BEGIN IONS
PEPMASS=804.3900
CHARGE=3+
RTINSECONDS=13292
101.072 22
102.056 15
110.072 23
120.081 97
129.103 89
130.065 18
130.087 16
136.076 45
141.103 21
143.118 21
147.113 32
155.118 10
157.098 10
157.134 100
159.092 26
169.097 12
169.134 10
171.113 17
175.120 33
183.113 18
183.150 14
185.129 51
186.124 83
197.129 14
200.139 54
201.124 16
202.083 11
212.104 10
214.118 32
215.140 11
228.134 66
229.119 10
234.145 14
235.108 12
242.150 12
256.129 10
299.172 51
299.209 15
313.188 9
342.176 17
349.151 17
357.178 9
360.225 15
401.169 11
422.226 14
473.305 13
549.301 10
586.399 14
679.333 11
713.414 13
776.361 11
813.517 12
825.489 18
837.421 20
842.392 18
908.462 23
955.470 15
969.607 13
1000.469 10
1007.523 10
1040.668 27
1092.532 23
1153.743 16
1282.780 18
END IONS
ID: AININ[+0.9840]SFVEC[+57.0215]GIHLYQESTSK, probability 98%
Mods: deamidation on N5 and carbamidomethylation on C10 | Monoisotopic mass: 2410.1475 Da | Precursor error: +0.3 ppm | Matched intensity: 45% | Cleavages seen: 11 of 20
Identified fragments: 101.072 (Imm-Q), 102.056 (Imm-E), 110.072 (Imm-H), 120.081 (Imm-F), 129.103 (y1-H2O), 130.087 (y1-NH3), 136.076 (Imm-Y), 147.113 (y1), 157.134 (a2), 159.092 (y3-H2O 2+), 185.129 (b2), 234.145 (y2), 299.172 (b3), 422.226 (y4), 679.333 (y6), 776.361 (y13 2+), 842.392 (y7), 955.470 (y8), 1000.469 (y17 2+), 1092.532 (y9)

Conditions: Material from Homo sapiens was analysed. Sample details: material: peripheral blood mononuclear cells; treatment: untreated control; extract: cytoplasmic proteins; method: LC-MS/MS, Q Exactive. The protease here was trypsin. Fragmented using HCD.